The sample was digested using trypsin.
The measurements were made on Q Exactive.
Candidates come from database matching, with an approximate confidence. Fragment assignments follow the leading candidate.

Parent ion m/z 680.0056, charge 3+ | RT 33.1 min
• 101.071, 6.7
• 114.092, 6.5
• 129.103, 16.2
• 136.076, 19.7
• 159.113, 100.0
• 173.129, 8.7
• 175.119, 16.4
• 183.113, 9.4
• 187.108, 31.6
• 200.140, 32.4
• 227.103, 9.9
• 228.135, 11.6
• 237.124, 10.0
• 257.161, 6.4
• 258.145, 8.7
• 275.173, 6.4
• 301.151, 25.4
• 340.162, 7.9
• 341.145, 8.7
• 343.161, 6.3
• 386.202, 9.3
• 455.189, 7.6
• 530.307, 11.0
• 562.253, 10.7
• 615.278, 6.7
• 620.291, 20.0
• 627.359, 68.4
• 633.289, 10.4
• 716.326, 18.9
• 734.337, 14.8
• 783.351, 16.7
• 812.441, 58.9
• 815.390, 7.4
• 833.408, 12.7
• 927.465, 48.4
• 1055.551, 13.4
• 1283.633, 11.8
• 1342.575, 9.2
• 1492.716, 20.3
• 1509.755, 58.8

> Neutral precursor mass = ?
Neutral mass: 2036.995 Da; formula: (m/z − 1.00728) × 3.

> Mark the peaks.
159.113 is a2, 627.359 is y6, 812.441 is y9, 1509.755 is y15, 927.465 is y10, 200.140 is internal NI-CO, 187.108 is b2, 301.151 is b3, 1492.716 is y15-NH3, 175.119 is y1, 1055.551 is y11, 228.135 is internal NI, 530.307 is y5, 633.289 is b12-H2O(2+), 227.103 is internal PE, 341.145 is internal PEN, 340.162 is internal PGAN, 455.189 is internal PENN, 343.161 is internal NID

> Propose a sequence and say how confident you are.
SVNIDPENNKDGGAPGANIR, 99%

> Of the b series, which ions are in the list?
b2 and b3.

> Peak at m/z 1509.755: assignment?
That's y15 at m/z 1509.755, in other words the last 15 residues (PENNKDGGAPGANIR), charge 1+.

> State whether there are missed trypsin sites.
1 skipped, after K10.

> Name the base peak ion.
The peak at m/z 159.113 is a2: the first 2 residues (SV), charge 1+, minus CO.